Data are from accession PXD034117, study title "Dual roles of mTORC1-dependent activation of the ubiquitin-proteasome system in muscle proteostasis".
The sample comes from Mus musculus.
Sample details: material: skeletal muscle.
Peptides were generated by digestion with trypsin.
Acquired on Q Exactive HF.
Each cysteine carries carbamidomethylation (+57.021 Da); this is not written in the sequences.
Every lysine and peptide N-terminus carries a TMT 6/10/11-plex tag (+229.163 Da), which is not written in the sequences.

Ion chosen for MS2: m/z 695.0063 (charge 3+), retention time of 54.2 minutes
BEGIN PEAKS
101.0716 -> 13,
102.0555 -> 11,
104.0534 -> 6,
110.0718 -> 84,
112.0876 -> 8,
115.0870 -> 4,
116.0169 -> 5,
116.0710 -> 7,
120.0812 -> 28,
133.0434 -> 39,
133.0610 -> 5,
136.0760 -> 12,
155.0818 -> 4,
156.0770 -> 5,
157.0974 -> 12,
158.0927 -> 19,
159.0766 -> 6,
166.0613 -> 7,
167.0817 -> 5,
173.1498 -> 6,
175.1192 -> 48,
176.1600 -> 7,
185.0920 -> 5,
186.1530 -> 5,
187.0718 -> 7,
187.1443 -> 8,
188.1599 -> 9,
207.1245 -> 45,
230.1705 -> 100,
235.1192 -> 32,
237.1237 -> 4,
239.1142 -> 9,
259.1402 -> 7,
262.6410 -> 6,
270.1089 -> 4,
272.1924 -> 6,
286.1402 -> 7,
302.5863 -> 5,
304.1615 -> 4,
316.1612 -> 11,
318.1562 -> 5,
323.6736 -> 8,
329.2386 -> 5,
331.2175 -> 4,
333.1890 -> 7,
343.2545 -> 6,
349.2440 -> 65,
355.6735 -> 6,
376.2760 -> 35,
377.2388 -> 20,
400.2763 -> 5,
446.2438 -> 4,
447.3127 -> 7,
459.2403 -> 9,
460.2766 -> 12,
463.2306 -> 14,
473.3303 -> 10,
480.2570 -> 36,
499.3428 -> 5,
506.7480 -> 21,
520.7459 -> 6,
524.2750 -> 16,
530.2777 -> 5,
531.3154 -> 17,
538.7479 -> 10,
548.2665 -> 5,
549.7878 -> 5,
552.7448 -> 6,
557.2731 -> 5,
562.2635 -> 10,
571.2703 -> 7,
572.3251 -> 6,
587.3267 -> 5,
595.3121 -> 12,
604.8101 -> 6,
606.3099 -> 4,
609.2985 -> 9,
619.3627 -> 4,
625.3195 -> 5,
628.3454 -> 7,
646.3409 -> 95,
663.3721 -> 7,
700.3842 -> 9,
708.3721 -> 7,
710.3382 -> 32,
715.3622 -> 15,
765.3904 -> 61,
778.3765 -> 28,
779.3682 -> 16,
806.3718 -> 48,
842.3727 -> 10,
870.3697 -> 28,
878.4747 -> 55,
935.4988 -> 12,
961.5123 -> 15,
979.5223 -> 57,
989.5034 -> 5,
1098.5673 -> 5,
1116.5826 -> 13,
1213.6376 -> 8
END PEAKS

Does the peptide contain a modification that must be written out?
Yes (oxidation on M2).

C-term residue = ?
R (arginine).

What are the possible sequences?
FM[Oxidation]ADCPHTIGVEFGTR - firm

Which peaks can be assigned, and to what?
102.06 E immonium
104.05 M immonium
110.07 H immonium
112.09 R-NH3 immonium
120.08 F immonium
133.04 C(cam) immonium
157.10 int. GV
158.09 y1-NH3
159.08 int. GT
175.12 y1
187.07 int. AD
207.12 int. PH-CO
230.17 cleaved tag
235.12 int. PH
239.11 int. HT
259.14 y2-NH3
286.14 int. GVE
316.16 y3-NH3
333.19 y3
349.24 a1
377.24 b1
460.28 b2-CH4SO
463.23 y4-NH3
480.26 y4
524.28 b2
531.32 b3-CH4SO
549.79 y10-H2O^2
552.74 b7^2
595.31 b3
609.30 y5
646.34 b4-CH4SO
708.37 y6
710.34 b4
765.39 y7
806.37 b5-CH4SO
842.37 a5
870.37 b5
878.47 y8
961.51 y9-H2O
979.52 y9
1098.57 y10-H2O
1116.58 y10
1213.64 y11

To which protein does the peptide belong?
Ras-related protein Rab-14 (Rab14, Q91V41), residues 36 to 51.

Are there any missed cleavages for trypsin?
Missed cleavages: none.

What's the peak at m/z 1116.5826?
That's y10 at m/z 1116.5826, in other words the last 10 residues (HTIGVEFGTR), charge 1+.

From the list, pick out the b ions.
b1, b2, b3, b4, b5 and b7.